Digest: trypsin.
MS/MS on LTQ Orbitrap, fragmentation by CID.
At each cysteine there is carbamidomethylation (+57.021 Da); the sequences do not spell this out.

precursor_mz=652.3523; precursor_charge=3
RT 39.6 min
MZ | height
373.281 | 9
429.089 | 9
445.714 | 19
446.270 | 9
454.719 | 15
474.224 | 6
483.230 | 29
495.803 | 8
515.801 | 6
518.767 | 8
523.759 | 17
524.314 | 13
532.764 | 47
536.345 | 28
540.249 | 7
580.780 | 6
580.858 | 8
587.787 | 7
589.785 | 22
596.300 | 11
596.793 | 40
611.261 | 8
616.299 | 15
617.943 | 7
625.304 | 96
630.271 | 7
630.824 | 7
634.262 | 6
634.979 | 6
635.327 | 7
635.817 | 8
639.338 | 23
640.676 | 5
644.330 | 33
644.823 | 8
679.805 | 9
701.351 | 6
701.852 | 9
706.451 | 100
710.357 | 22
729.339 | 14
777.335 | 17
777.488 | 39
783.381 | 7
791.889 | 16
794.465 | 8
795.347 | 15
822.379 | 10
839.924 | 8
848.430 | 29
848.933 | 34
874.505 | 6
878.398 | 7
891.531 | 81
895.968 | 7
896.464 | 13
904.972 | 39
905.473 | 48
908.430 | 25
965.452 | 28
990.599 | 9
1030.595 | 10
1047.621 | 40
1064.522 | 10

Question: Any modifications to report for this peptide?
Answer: No reportable modification.

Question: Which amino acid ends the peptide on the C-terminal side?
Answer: K, lysine.

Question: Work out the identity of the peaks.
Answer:
373.28  y_3 +LLK
536.35  y_4 +Y
706.45  y_6 +GL
777.49  y_7 +A
891.53  y_8 +N
446.27  y_8++
990.60  y_9 +V
495.80  y_9++
1047.62  y_10 +G
524.31  y_10++
580.86  y_11++ +I
611.26  b_6
795.35  b_8 +PS
908.43  b_9 +I
454.72  b_9++
965.45  b_10 +G
483.23  b_10++
1064.52  b_11 +V
532.76  b_11++
589.79  b_12++ +N
625.30  b_13++ +A
710.36  b_15++ +GL
791.89  b_16++ +Y
848.43  b_17++ +L
904.97  b_18++ +L
874.51  y_8-NH3
1030.60  y_10-NH3
515.80  y_10-NH3++
777.34  b_8-H2O
445.71  b_9-H2O++
474.22  b_10-H2O++
523.76  b_11-H2O++
580.78  b_12-H2O++
616.30  b_13-H2O++
701.35  b_15-H2O++
783.38  b_16-NH3++
839.92  b_17-NH3++
895.97  b_18-H2O++
896.46  b_18-NH3++
701.85  b_15-H2O++ 13C
848.93  b_17++ 13C
905.47  b_18++ 13C

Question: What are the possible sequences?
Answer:
* AVHGMDPSIGVNAGLYLLK | 99%

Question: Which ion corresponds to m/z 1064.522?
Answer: You are looking at b_11 at m/z 1064.522, which corresponds to the first 11 residues (AVHGMDPSIGV), charge 1+.